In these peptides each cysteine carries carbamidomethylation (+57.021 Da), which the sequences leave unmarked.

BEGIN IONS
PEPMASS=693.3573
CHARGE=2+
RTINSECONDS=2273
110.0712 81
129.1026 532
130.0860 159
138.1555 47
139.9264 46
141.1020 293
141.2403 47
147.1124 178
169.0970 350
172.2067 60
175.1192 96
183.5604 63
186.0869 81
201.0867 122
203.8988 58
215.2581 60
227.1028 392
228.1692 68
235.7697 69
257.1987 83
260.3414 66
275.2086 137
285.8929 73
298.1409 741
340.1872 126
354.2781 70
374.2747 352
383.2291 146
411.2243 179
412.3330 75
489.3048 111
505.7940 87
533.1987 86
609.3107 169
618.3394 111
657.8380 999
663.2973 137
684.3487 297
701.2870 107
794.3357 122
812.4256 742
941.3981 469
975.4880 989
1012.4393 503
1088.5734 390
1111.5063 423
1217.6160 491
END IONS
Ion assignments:
y1 +K 147.11
y2 +K 275.21
y3 +V 374.27
y4 +D 489.30
y5 +E 618.34
y7 +GH 812.43
y8 +Y 975.49
y9 +I 1088.57
y10 +E 1217.62
y10++ 609.31
y11++ +P 657.84
b2 +AP 169.10
b3 +E 298.14
b4 +I 411.22
b9 1012.44
b10 +V 1111.51
y1-H2O 129.10
y1-NH3 130.09
y2-H2O 257.20
a2 141.10
a4 383.23
parent-H2O++ 684.35
PE internal 227.10
VK internal 228.17
PEI internal 340.19
immonium H 110.07
Call: APEIYGHEDVKK
Reliability: near certain
Chemical formula: C62H96N16O20 | Observed mass: 1384.700 Da

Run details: The sample was sourced from Homo sapiens. Spectra were acquired by HCD fragmentation.